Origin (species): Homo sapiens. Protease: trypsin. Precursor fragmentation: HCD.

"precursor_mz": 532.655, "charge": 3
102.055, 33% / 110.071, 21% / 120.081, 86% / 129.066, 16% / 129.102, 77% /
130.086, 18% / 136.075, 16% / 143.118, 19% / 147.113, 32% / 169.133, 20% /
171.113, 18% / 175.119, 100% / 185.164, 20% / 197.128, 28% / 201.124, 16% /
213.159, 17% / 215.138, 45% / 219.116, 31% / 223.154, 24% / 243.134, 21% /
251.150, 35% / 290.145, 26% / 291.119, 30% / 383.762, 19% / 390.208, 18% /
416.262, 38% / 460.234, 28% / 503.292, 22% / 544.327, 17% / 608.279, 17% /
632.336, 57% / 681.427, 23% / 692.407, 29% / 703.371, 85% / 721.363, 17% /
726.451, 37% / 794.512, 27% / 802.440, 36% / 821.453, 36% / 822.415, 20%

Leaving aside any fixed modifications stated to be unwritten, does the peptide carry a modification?
No modification to report.

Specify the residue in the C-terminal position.
Arginine, i.e. R.

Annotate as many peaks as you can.
* 129.102 = b(2)++
* 175.119 = y(1)
* 416.262 = y(4)
* 632.336 = y(6)
* 681.427 = b(6)
* 703.371 = y(7)
* 794.512 = b(7)
* 802.440 = y(8)

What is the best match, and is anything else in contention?
* KKDIPVLVATDVAAR (99%)